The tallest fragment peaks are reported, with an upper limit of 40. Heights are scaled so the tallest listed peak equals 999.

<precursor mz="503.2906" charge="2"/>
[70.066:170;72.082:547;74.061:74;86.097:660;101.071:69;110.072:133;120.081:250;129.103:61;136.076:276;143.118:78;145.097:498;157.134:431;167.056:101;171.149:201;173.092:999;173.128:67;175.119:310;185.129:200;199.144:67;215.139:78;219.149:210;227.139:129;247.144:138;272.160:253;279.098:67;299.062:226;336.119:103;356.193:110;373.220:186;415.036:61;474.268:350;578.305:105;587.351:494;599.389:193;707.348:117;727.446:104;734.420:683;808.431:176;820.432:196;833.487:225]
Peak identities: 175.119 -> y1+ | 373.220 -> y3+ | 474.268 -> y4+ | 587.351 -> y5+ | 734.420 -> y6+ | 833.487 -> y7+ | 173.092 -> b2+ | 272.160 -> b3+ | 356.193 -> y3-NH3+ | 74.061 -> a1+ | 145.097 -> a2+ | 215.139 -> int. LT | 219.149 -> int. VF-CO | 247.144 -> int. VF | 70.066 -> immonium P | 72.082 -> immonium V | 86.097 -> immonium L/I | 120.081 -> immonium F
Proposed peptide: TAVFLTPTR, very high
Mods: none
Chemical formula: C46H76N12O13
Monoisotopic mass: 1004.5655 Da
Bonds covered: 6 of 8
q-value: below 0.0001
From protein: Pyridoxamine 5'-phosphate oxidase N-terminal domain-containing protein (FRAAL3662, Q0RJK7)
Position in protein: 133-141
Protein's organism: Frankia alni
Residues whose order the peaks leave open: T1-A2, P7-T8

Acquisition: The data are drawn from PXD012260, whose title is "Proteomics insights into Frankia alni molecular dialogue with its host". In terms of species, the sample is from Frankia alni ACN14a. Digested with trypsin. The spectra were recorded on Q Exactive.